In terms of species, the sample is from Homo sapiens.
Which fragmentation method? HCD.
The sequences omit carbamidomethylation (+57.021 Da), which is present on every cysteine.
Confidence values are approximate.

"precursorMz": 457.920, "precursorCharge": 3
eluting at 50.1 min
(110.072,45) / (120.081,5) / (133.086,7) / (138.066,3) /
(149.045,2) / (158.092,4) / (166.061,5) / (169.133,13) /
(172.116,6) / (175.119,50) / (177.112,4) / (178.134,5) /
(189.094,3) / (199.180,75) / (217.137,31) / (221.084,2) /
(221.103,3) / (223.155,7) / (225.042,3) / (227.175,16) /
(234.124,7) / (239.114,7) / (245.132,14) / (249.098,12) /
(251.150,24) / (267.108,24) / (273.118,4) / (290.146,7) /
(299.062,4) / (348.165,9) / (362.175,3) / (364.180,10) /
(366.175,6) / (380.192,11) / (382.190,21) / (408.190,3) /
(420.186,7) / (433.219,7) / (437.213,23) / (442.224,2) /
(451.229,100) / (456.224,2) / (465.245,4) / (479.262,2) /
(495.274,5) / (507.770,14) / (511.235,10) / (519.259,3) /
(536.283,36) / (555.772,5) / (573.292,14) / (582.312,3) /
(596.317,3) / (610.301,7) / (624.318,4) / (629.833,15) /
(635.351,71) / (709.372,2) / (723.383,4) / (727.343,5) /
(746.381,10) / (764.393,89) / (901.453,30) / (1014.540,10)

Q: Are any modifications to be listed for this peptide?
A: Nope.

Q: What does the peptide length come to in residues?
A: Number of residues: 11.

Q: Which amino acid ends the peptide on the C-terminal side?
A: Arginine, i.e. R.

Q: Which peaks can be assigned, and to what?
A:
ion	m/z
y1	175.119
y2	290.146
y3	437.213
y4	536.283
y5	635.351
y6	764.393
y7	901.453
y7^2	451.229
y8	1014.540
y8^2	507.770
y9^2	573.292
y10^2	629.833
b2	227.175
y1-NH3	158.092
y2-NH3	273.118
y3-NH3	420.186
y4-NH3	519.259
y6-H2O	746.381
y7-H2O^2	442.224
a2	199.180
internal LM-CO	217.137
internal LH-CO	223.155
internal HE-CO	239.114
internal LM	245.132
internal HE-H2O	249.098
internal LH	251.150
internal HE	267.108
internal HEV-H2O	348.165
internal HEV	366.175
internal LHE	380.192
internal MLH	382.190
internal HEVV	465.245
internal LHEV	479.262
internal LMLH	495.274
internal MLHE	511.235
Imm-H	110.072
Imm-F	120.081

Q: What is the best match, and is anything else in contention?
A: ILMLHEVVFDR (0.99)

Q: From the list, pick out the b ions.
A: b2.

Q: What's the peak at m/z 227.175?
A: The annotation at m/z 227.175 is b2, which stands for the first 2 residues (IL), charge 1+.

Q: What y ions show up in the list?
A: y1, y2, y3, y4, y5, y6, y7, y8, y9 and y10.